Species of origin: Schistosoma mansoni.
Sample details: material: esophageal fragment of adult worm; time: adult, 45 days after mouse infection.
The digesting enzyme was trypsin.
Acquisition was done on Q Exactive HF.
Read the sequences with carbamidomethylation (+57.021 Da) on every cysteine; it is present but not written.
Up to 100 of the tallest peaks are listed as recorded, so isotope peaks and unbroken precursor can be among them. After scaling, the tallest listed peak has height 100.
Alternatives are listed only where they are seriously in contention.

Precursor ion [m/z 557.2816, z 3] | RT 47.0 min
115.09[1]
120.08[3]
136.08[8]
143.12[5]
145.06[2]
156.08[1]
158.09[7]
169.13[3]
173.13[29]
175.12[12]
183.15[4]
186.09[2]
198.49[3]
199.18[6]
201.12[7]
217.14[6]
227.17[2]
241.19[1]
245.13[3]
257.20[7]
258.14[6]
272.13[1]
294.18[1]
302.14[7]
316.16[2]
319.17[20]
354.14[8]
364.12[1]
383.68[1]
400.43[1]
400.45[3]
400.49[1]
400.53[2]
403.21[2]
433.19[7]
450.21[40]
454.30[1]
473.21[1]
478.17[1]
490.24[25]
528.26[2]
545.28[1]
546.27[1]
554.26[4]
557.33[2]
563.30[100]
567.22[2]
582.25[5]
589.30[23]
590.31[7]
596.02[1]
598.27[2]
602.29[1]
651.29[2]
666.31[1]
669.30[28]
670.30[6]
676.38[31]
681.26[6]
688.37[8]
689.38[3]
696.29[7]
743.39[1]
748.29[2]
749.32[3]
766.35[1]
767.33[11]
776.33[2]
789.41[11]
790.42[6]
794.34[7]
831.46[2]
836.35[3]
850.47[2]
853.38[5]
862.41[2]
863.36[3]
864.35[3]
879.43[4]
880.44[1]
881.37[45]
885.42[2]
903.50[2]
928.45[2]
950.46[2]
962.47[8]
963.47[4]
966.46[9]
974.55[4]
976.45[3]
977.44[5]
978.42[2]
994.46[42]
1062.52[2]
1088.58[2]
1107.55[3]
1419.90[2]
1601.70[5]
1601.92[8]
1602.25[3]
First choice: SIEDHNANLIIMGSR (99%)
PTMs: none
Chemical formula: C69H116N22O24S
Calculated mass: 1668.8254 Da
Matched intensity: 60%
Backbone bonds with an ion: 10 of 14
From protein: Smp_202690 (A0A3Q0KV25)
Precursor neutral mass: 1668.823 Da
Residues whose order the peaks leave open: S1-I2, E3-H5, G13-S14
Explained peaks: y1 at 175.12, y3 at 319.17, y4 at 450.21, y5 at 563.30, y6 at 676.38, y8 at 903.50, y9 at 974.55, y10 at 1088.58, b2 at 201.12, b5 at 582.25, b6 at 696.29, b7 at 767.33, b8 at 881.37, b9 at 994.46, b10 at 1107.55, y1-NH3 at 158.09, y2-NH3 at 245.13, y3-NH3 at 302.14, y4-NH3 at 433.19, y5-H2O at 545.28, y5-NH3 at 546.27, b7-H2O at 749.32, b8-H2O at 863.36, b8-NH3 at 864.35, b9-H2O at 976.45, b9-NH3 at 977.44, a2 at 173.13, a8 at 853.38, a9 at 966.46, int(GS) at 145.06, int(NA) at 186.09, int(LI-CO) at 199.18, int(LI) at 227.17, int(NLII) at 454.30
Likely co-fragmented peptide: TDHPFAPITVVSNNR/3 at m/z 556.62, with b3 at 354.14, y3 at 403.21, y4 at 490.24, y5 at 589.30, b6 at 669.30, y6 at 688.37, b7 at 766.35, y7 at 789.41, b8 at 879.43